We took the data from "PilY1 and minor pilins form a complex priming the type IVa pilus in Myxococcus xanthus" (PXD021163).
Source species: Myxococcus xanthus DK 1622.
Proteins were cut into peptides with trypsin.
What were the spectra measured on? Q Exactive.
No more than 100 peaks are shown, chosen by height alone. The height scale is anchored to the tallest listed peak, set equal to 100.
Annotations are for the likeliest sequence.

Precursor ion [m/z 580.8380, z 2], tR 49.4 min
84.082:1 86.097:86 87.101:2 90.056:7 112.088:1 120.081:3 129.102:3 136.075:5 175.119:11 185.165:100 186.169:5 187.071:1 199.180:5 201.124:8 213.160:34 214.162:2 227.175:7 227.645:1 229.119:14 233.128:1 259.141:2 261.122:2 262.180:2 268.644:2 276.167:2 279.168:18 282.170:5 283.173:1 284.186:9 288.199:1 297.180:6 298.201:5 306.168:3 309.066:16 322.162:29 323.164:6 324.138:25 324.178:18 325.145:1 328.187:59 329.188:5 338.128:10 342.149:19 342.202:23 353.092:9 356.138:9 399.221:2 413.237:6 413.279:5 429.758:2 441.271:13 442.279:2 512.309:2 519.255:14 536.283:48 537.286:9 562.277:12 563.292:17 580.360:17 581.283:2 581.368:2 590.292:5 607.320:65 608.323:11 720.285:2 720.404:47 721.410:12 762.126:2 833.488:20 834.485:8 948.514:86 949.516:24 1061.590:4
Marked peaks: 175.119 (y1 +R), 276.167 (y2 +T), 536.283 (y4 +PY), 607.320 (y5 +A), 720.404 (y6 +L), 833.488 (y7 +L), 948.514 (y8 +D), 1061.590 (y9 +I), 213.160 (b2 +VI), 328.187 (b3 +D), 441.271 (b4 +L), 259.141 (y2-NH3), 519.255 (y4-NH3), 590.292 (y5-NH3), 185.165 (a2), 413.279 (a4), 199.180 (int LL-CO), 201.124 (int ID-CO), 227.175 (int LL), 229.119 (int ID), 233.128 (int PY-CO), 261.122 (int PY), 342.202 (int IDL), 413.237 (int DLLA), 86.097 (imm L/I), 112.088 (imm R-NH3), 136.075 (imm Y), 87.101 (imm L/I isotope), 186.169 (a2 isotope), 214.162 (b2 isotope), 329.188 (b3 isotope), 537.286 (y4 isotope), 608.323 (y5 isotope), 721.410 (y6 isotope), 834.485 (y7 isotope), 949.516 (y8 isotope)
Possible peptides:
1. VIDLLAPYTR [99%]
Error: +1.2 ppm
Explained intensity: 73%
Bonds covered: 8 of 9
Source protein: ATP synthase subunit beta (atpD, Q1CX36)
Residues: 143-152
Precursor neutral mass: 1159.661 Da